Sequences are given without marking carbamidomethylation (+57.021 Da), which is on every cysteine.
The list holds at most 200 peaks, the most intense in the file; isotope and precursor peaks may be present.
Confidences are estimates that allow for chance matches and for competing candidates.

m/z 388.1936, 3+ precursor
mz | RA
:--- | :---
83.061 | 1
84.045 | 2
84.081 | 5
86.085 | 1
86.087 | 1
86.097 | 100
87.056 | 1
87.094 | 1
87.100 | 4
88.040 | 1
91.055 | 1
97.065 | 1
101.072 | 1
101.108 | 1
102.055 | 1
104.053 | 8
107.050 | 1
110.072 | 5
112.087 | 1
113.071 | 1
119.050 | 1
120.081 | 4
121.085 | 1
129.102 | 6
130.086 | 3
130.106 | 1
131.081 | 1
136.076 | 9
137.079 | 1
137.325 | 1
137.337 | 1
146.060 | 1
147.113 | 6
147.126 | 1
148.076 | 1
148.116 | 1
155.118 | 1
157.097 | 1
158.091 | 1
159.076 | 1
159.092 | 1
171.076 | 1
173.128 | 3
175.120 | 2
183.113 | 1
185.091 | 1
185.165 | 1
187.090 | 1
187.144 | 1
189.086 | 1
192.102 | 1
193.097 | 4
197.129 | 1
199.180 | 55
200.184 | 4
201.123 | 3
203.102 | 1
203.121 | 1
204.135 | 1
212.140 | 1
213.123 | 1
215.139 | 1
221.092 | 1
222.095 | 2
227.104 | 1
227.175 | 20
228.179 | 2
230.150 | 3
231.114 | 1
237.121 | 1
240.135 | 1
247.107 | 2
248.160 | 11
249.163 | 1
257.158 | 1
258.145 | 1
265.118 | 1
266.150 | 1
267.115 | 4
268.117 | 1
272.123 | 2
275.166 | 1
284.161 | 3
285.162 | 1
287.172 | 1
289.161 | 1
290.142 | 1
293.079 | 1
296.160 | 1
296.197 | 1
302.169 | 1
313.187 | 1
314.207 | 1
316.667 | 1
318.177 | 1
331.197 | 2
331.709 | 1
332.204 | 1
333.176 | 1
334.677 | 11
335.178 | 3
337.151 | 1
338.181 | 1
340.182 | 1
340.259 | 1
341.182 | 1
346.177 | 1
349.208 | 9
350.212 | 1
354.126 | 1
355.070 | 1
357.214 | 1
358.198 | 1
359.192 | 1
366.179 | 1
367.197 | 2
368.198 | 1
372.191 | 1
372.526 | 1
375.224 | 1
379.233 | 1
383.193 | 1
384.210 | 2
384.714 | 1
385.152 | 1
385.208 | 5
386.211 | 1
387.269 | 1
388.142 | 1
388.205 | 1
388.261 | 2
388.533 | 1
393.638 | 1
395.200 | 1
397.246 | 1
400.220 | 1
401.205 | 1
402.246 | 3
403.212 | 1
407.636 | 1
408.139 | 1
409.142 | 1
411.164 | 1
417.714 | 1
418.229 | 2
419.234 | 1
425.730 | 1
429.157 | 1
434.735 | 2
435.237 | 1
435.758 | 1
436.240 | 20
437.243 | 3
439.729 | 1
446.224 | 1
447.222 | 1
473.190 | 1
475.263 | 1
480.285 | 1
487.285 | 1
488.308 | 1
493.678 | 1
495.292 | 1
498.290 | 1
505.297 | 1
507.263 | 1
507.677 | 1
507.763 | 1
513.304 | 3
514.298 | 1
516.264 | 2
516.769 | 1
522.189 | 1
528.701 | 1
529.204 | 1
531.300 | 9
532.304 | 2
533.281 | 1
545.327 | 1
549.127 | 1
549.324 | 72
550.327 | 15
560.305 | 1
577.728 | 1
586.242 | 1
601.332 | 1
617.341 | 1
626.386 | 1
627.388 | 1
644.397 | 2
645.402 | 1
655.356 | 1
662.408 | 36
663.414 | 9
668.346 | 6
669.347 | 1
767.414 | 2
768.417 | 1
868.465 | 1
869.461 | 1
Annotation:
175.120  y1
289.161  y2
402.246  y3
266.150  y4++
668.346  y5
334.677  y5++
767.414  y6
384.210  y6++
868.465  y7
434.735  y7++
516.264  y8++
158.091  y1-NH3
425.730  y7-H2O++
507.263  y8-H2O++
267.115  a2
338.181  int. TVH
366.179  int. VHE
84.045  immonium E-H2O
86.097  immonium L/I
87.056  immonium N
102.055  immonium E
104.053  immonium M
110.072  immonium H
112.087  immonium R-NH3
136.076  immonium Y
87.100  immonium L/I isotope
137.079  immonium Y isotope
268.117  a2 isotope
335.178  y5++ isotope
384.714  y6++ isotope
435.237  y7++ isotope
507.763  y8-H2O++ isotope
516.769  y8++ isotope
669.347  y5 isotope
768.417  y6 isotope
869.461  y7 isotope
ID: MYTVHELNR [confident]
Chemical formula: C50H79N15O15S
Share of listed intensity explained: 30%
Backbone bonds with an ion: 8 of 8
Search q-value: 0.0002
Protein: Alpha-galactosidase (PBR_0353, D8DY04)
Protein's organism: Segatella baroniae
Stretches of unproven order: none
Apparently also in the isolation window: ILLSTTK/2 at m/z 388.25, with y1 147.113, b2 227.175, y2 248.160, b3 340.259, y3 349.208, y4 436.240, y5 549.324, y6 662.408

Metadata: Sample from Segatella baroniae B14. The sample: strain: B14; material: cells; medium: M2-B. Digestion was done with trypsin. The measurements used Q Exactive HF as the mass spectrometer and HCD for fragmentation.